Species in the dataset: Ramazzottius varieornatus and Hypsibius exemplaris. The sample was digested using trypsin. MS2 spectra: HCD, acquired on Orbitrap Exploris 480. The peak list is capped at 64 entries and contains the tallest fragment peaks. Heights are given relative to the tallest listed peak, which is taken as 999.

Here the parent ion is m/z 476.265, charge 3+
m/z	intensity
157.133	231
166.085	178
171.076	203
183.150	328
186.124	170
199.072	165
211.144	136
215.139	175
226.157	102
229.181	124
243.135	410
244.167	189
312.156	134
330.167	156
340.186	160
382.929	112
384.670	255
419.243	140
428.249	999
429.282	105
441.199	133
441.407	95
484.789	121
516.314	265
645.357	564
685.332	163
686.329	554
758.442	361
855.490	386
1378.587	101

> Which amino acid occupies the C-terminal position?
K, that is, lysine.

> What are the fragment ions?
244.167 = y2, 429.282 = y4, 516.314 = y5, 645.357 = y6, 758.442 = y7, 855.490 = y8, 428.249 = y8++, 484.789 = y9++, 330.167 = b3, 226.157 = y2-H2O, 419.243 = y8-H2O++, 199.072 = b2-H2O, 312.156 = b3-H2O, 441.199 = b4-H2O, 183.150 = int(IP-CO), 186.124 = int(GK), 211.144 = int(IP), 215.139 = int(LE-CO), 243.135 = int(LE), 340.186 = int(EIP)

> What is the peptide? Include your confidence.
ESLEIPLESGKPK
Posterior probability: 99%
Lower-ranked matches: nothing close